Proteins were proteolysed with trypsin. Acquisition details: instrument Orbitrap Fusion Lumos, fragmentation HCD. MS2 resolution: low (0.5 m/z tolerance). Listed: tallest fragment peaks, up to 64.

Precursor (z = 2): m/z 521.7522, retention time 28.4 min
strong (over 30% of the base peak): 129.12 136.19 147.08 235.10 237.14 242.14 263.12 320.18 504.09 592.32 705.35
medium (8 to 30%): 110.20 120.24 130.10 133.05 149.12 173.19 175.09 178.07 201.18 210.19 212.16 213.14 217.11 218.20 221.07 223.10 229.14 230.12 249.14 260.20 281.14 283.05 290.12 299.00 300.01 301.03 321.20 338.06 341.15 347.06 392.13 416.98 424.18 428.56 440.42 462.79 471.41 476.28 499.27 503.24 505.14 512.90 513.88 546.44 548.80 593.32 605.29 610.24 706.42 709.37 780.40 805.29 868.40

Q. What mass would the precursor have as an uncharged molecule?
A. First m/z − 1.00728, then × 2: 1041.490 Da.

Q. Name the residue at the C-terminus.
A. That is arginine (R).

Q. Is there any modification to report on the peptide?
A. No, none.

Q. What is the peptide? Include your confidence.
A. SSYISICNR (firm)

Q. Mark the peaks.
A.
392.13 → y3
592.32 → y5
705.35 → y6
338.06 → b3
320.18 → b3-H2O
147.08 → a2
175.09 → b2 or y1
868.40 → y7 or b8
512.90 → parent-H2O++
136.19 → imm. Y
593.32 → y5 isotope
706.42 → y6 isotope

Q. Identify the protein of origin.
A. GDNF family receptor alpha-2 (GFRA2, O00451), residues 179 to 187.

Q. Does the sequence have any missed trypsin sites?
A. No.